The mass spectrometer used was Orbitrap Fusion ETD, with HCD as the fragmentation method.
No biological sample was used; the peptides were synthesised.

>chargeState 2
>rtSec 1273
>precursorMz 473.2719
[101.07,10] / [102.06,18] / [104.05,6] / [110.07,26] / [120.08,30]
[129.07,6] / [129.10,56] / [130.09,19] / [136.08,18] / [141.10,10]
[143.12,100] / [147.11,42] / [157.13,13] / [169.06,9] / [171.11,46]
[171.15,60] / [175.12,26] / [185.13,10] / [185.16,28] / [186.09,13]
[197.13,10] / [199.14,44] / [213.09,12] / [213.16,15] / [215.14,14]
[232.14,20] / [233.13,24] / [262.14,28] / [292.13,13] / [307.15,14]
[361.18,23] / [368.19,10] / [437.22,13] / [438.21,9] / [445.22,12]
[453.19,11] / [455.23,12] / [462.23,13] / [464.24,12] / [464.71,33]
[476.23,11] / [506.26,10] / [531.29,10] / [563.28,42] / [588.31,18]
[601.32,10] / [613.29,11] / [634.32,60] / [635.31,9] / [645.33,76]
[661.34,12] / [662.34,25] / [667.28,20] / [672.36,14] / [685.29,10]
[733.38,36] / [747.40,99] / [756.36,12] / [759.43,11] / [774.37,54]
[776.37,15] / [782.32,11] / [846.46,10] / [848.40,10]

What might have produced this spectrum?
VVLATAESR (very high, 99%)

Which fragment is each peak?
immonium E at 102.06, a2 at 171.15, y1 at 175.12, b2 at 199.14, y4 at 462.23, y5 at 563.28, y6 at 634.32, y6 13C at 635.31, y7 at 747.40, y8 at 846.46

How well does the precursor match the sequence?
The calculated m/z comes out at 473.2718, for an error of +0.2 ppm.